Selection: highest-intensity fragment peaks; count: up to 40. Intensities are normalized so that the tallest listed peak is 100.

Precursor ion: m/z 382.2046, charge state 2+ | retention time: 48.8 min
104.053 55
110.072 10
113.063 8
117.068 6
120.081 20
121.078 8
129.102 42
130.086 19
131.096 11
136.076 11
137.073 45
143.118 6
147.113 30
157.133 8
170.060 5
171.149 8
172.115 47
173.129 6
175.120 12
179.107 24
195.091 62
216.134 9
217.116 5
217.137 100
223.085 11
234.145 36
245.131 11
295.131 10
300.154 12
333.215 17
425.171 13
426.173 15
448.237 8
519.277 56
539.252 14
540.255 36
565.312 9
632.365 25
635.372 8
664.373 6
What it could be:
1. MIADVSK (prob. 0.99)
Chemical formula: C32H58N8O11S | Calculated monoisotopic mass: 762.3946 Da | Precursor mass error: +0.1 ppm
Assignments:
104.053 55 M immonium
110.072 10 unknown
113.063 8 unknown
117.068 6 unknown
120.081 20 unknown
121.078 8 unknown
129.102 42 y_1-H2O
130.086 19 y_1-NH3
131.096 11 unknown
136.076 11 unknown
137.073 45 unknown
143.118 6 unknown
147.113 30 y_1
157.133 8 unknown
170.060 5 unknown
171.149 8 unknown
172.115 47 unknown
173.129 6 unknown
175.120 12 unknown
179.107 24 unknown
195.091 62 unknown
216.134 9 y_2-H2O
217.116 5 y_2-NH3
217.137 100 a_2
223.085 11 unknown
234.145 36 y_2
245.131 11 b_2
295.131 10 unknown
300.154 12 internal-IAD
333.215 17 y_3
425.171 13 unknown
426.173 15 unknown
448.237 8 y_4
519.277 56 y_5
539.252 14 unknown
540.255 36 unknown
565.312 9 unknown
632.365 25 y_6
635.372 8 unknown
664.373 6 unknown

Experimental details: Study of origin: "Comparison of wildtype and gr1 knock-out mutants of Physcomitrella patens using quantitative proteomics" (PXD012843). Sample organism: Physcomitrium patens. Experimental condition: material: protonema; treatment: high light; time: 1 h; mixed genotypes: wild type background (plastid roGFP2 sensor line) and gr1 knockout. The protease here was trypsin. Peptides were fragmented with HCD and the spectra were recorded on Q Exactive.